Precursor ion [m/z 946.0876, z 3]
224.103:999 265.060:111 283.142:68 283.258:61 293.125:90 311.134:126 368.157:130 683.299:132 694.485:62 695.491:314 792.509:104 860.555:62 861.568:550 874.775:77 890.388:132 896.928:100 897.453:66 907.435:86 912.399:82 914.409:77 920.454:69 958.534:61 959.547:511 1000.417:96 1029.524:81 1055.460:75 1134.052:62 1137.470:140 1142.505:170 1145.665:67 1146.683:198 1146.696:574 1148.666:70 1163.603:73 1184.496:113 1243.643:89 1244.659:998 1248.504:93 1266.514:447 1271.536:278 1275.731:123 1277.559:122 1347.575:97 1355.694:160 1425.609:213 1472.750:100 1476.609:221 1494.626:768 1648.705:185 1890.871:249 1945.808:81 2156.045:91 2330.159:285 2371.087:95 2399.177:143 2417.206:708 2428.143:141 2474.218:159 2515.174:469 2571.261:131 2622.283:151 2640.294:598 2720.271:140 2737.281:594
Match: S[Phospho]PGSGSQSSGWHEVEPGMPS[Phospho]PTTLK[Label:2H(4)]K[Label:2H(4)] - 0.95
Modifications: phosphorylation on S1, phosphorylation on S20, a SILAC label on K25 and a SILAC label on K26
Molecular formula: C114H172[2H]8N32O46P2S
Theoretical neutral mass: 2835.2428 Da
Bonds covered: 10 of 25
Protein match: Nuclear factor 1 A-type (NFIA, Q12857)
Residues: 300-325
Species: Homo sapiens
Stretches of unproven order: S1-P2, S6-Q7, S8-E13, V14-E15, P16-M18, P19-S20, P21-L24
Peaks accounted for: 283.258 y2, 695.491 y6, 959.547 y8, 1244.659 y11, 1472.750 y13, 2156.045 y19, 2371.087 y21, 2428.143 y22, 2515.174 y23, 265.060 b2, 861.568 y8-H3PO4, 1146.683 y11-H3PO4, 1275.731 y12-H3PO4, 1355.694 y12-H2O, 1029.524 y19-H3PO4++, 1134.052 y20-NH3++, 2330.159 y22-H3PO4, 2417.206 y23-H3PO4, 2474.218 y24-H3PO4, 2571.261 y25-H3PO4, 224.103 b3-H3PO4, 311.134 b4-H3PO4, 368.157 b5-H3PO4, 1000.417 b11-H3PO4, 1137.470 b12-H3PO4, 1266.514 b13-H3PO4, 683.299 b14-H3PO4++, 1494.626 b15-H3PO4, 1648.705 b17-H3PO4, 890.388 b18-H3PO4++

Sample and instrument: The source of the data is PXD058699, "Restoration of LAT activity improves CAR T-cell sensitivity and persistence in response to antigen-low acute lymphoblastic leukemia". The sample derives from Homo sapiens. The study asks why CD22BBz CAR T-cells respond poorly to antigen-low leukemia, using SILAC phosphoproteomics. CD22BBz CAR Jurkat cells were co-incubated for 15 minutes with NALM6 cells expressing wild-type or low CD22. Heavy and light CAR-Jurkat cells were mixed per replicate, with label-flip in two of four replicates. The digestion used trypsin. For these measurements the instrument was Q Exactive HF-X. Note that fragments of known charge are reported as if singly charged.